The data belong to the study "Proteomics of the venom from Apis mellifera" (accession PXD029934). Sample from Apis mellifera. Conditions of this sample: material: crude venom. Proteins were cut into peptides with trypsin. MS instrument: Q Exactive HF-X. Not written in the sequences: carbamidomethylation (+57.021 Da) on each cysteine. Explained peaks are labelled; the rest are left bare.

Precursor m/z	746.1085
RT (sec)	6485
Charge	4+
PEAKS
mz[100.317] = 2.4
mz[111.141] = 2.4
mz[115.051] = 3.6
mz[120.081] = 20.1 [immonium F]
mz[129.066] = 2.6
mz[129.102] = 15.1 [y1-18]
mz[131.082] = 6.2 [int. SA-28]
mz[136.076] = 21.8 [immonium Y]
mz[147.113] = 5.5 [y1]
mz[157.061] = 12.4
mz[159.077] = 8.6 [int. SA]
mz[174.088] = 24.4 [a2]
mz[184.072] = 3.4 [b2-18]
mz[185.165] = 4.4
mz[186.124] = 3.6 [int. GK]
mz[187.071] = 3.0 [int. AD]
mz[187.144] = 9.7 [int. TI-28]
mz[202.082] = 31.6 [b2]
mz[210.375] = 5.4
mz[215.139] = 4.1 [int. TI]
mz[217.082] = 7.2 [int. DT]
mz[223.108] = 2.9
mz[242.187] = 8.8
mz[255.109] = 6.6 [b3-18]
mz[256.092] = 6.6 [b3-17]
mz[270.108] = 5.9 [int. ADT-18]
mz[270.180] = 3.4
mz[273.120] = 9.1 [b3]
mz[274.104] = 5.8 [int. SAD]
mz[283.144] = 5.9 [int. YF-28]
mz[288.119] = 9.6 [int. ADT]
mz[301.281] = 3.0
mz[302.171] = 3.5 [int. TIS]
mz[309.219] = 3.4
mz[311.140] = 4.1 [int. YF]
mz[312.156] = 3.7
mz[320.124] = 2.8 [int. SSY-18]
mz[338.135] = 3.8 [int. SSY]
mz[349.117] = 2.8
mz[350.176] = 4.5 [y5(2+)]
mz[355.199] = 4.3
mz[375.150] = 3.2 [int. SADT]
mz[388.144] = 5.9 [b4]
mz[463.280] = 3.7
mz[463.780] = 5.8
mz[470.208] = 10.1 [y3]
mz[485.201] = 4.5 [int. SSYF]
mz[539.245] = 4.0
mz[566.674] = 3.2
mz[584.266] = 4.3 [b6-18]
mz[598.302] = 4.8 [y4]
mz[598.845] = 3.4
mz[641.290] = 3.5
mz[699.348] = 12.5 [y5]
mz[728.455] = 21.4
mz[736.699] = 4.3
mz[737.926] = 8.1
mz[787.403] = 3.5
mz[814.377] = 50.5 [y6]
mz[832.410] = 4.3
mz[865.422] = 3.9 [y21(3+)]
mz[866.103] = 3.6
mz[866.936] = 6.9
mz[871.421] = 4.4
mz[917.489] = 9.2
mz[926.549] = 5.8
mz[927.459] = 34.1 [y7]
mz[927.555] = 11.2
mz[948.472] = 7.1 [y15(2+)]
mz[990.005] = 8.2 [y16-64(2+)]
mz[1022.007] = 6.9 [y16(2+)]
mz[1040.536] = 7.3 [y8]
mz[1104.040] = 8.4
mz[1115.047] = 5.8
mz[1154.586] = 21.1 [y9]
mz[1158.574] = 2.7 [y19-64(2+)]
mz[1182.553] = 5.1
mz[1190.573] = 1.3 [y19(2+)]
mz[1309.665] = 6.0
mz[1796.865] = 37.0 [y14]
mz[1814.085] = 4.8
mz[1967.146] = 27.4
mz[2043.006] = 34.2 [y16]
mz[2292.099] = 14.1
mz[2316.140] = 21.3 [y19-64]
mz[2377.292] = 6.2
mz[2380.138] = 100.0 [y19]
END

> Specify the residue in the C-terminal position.
The residue is lysine (K).

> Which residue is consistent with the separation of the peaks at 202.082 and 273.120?
Gap of 71.038 observed, consistent with residue mass 71.037 for alanine (A).

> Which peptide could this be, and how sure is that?
NSADTISSYFVGKM[+15.9949]YFNLIDTKCYK
P(correct): 99%

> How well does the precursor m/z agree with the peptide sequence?
m/z (calc) = 746.1069; error = +2.1 ppm.

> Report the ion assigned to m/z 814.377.
The peak at m/z 814.377 belongs to y6, i.e. the last 6 residues (DTKCYK), charge 1+.